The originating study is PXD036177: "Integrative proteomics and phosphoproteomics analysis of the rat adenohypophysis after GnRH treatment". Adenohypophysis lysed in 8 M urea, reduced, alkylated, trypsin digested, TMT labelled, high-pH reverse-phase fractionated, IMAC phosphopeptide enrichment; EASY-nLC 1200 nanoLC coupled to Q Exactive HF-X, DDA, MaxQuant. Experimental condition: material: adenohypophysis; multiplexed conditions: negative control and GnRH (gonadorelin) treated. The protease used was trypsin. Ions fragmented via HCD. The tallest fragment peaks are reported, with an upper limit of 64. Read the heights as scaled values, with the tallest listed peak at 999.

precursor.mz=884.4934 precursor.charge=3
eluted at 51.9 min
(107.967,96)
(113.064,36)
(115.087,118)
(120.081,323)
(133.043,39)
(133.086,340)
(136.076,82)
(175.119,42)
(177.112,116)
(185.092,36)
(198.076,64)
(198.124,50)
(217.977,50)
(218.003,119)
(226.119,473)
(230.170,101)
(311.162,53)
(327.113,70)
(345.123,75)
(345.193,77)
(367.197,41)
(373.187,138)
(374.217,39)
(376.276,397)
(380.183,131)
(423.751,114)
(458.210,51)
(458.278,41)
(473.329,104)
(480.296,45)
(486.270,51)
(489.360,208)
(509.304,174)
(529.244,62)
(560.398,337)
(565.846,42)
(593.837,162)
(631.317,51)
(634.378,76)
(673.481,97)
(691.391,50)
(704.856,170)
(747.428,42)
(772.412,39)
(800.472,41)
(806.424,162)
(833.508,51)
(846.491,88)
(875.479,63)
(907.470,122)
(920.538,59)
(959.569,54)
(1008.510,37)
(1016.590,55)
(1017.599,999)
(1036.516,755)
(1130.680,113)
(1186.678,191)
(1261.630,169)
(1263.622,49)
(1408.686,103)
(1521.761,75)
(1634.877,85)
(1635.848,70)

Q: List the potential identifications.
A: (+229.16)-LGYAGN(+0.98)TEPQFIIPSC(+57.02)IAIK(+229.16)
Estimated confidence: 99%
Runners-up: none

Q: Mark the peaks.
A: 120.081: imm(F) | 133.043: imm(C(cam)) | 136.076: imm(Y) | 185.092: int. PS | 198.124: int. PQ-28 | 226.119: int. PQ | 230.170: whole tag | 327.113: int. PSC(+57.02)-18 | 345.123: int. PSC(+57.02) | 373.187: int. PQF | 376.276: y1 | 486.270: int. PQFI | 489.360: y2 | 509.304: y7^2 | 529.244: int. PSC(+57.02)IA | 560.398: y3 | 565.846: y8^2 | 634.378: b4 | 673.481: y4 | 691.391: b5 | 806.424: b6 | 833.508: y5 | 907.470: b7 | 920.538: y6 | 1017.599: y7 | 1036.516: b8 | 1130.680: y8 | 1261.630: b10 | 1408.686: b11 | 1521.761: b12 | 1634.877: b13

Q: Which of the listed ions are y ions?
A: y1, y2, y3, y4, y5, y6, y7 and y8.